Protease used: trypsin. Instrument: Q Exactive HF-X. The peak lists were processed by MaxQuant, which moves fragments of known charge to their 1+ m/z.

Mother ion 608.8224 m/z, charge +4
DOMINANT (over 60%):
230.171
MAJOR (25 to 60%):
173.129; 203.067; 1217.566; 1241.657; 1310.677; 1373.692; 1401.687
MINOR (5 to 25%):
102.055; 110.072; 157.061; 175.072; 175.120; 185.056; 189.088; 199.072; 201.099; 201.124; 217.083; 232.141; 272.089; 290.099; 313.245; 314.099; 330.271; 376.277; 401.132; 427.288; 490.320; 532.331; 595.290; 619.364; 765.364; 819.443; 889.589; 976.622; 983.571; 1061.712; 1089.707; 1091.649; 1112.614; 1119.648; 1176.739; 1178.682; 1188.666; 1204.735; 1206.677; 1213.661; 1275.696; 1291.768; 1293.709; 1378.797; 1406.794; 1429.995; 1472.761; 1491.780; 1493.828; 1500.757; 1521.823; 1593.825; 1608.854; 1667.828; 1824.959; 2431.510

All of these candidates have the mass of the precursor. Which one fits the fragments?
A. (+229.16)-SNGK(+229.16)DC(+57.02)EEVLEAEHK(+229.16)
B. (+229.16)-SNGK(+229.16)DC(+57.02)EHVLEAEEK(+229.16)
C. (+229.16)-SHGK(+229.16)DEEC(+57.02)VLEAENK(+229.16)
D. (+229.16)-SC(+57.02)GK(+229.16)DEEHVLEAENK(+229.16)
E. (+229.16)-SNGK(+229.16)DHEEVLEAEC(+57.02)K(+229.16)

(+229.16)-SHGK(+229.16)DEEC(+57.02)VLEAENK(+229.16), listed as C.

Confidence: 0.99
Labelled peaks:
imm E: 102.055
imm H: 110.072
intact tag: 230.171
y1: 376.277
y2: 490.320
y3: 619.364
y5: 819.443
b5: 983.571
b6: 1112.614
a7: 1213.661
b7: 1241.657
a8: 1373.692
b8: 1401.687
a9: 1472.761
b9: 1500.757